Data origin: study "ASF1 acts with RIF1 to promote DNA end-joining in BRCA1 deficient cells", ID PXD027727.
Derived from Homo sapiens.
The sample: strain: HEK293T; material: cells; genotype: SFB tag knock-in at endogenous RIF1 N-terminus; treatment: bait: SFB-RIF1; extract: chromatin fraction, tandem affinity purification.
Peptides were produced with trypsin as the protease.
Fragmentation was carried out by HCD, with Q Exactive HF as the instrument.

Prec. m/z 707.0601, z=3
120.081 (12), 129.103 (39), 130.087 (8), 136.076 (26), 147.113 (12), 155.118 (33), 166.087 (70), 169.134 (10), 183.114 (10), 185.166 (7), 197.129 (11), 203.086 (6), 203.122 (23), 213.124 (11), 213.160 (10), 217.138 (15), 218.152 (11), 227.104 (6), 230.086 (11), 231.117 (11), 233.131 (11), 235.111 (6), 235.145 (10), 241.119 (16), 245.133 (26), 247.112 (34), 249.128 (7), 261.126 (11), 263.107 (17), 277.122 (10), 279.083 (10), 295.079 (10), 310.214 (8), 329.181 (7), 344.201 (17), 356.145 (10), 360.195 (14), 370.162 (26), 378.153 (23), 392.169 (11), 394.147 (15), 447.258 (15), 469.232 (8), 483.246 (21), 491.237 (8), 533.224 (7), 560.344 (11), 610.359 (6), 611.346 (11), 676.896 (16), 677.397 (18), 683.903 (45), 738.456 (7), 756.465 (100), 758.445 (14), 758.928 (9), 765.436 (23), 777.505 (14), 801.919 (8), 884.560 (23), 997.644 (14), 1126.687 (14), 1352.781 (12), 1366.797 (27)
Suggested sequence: VM[+15.9949]MLVYPE[+14.0157]ELKPVLTQAK
Estimated probability: 0.75
Lower-ranked matches: VMM[+15.9949]LVYPE[+14.0157]ELKPVLTQAK (confidence 0.10)
The doubt is over which residue is modified.
From protein: Telomere-associated protein RIF1 (RIF1, Q5UIP0)
Position in protein: 942-959
Taxon: Homo sapiens
Annotated peaks (first sequence): 147.113 [y1], 218.152 [y2], 447.258 [y4], 560.344 [y5], 756.465 [y7], 884.560 [y8], 997.644 [y9], 1126.687 [y10], 1366.797 [y12], 683.903 [y12++], 765.436 [y13++], 247.112 [b2], 378.153 [b3], 491.237 [b4], 129.103 [y1-H2O], 130.087 [y1-NH3], 329.181 [y3-NH3], 738.456 [y7-H2O], 183.114 [b2-CH4SO], 310.214 [internal-PVL], 344.201 [internal-MLV], 360.195 [internal-VYP], 370.162 [internal-PE[+14.0157]E], 392.169 [internal-M[+15.9949]ML], 483.246 [internal-PE[+14.0157]EL], 533.224 [internal-YPE[+14.0157]E], 610.359 [internal-PVLTQA], 611.346 [internal-PE[+14.0157]ELK], 136.076 [Y immonium]